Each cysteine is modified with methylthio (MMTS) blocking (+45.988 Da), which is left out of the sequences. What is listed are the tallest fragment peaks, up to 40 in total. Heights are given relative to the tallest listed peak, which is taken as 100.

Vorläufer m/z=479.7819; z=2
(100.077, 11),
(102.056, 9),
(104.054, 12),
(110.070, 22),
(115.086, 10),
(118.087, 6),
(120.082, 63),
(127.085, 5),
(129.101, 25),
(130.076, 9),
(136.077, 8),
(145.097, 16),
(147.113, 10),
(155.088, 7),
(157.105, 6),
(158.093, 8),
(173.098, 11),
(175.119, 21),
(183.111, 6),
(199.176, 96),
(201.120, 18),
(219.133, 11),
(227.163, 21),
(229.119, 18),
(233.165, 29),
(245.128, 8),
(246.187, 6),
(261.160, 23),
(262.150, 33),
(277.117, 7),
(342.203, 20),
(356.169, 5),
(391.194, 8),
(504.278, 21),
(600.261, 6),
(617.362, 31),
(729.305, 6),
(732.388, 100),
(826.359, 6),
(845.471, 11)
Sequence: LIDIIESR - almost certain
Theoretical neutral mass: 957.5495 Da; Precursor error: -0.3 ppm; Share of listed intensity explained: 35%; Bonds covered: 7 of 7; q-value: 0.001; Stretches of unproven order: none
Fragment assignments:
175.119  y1
262.150  y2
391.194  y3
504.278  y4
617.362  y5
732.388  y6
845.471  y7
342.203  b3
158.093  y1-NH3
102.056  imm(E)

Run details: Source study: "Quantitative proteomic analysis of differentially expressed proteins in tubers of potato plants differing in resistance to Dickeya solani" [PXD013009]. Species: Solanum tuberosum. Sample conditions: material: tuber tissue. Enzymatic digestion was performed using trypsin. Data were collected on Q Exactive.